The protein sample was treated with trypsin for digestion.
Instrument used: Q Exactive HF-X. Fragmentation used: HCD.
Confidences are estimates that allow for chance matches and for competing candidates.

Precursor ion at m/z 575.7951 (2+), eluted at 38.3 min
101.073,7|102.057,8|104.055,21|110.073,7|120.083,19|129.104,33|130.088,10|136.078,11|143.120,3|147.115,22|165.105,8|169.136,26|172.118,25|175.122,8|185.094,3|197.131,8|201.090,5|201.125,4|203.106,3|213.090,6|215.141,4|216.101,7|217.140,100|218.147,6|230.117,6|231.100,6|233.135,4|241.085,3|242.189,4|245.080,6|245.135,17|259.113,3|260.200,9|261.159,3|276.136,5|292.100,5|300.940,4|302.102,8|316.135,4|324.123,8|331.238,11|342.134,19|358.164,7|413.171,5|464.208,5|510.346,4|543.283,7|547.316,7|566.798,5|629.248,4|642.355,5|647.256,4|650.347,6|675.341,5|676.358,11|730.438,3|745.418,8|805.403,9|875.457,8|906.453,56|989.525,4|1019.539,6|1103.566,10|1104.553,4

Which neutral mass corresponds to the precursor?
The m/z less the proton mass (1.00728), all multiplied by 2, is 1149.576 Da.

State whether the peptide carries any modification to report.
Negative.

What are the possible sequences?
#1 MITEETDALK (prob. 0.99)

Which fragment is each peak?
imm(E) = 102.057; imm(M) = 104.055; y1-H2O = 129.104; y1-NH3 = 130.088; y1 = 147.115; internal IT-H2O = 197.131; internal TE-CO = 203.106; internal TE-H2O = 213.090; internal IT = 215.141; a2 = 217.140; internal TE = 231.100; y2-H2O = 242.189; b2 = 245.135; y2 = 260.200; y3 = 331.238; y5 = 547.316; y6 = 676.358; y7 = 805.403; y8 = 906.453; y9 = 1019.539

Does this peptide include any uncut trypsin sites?
Zero missed sites.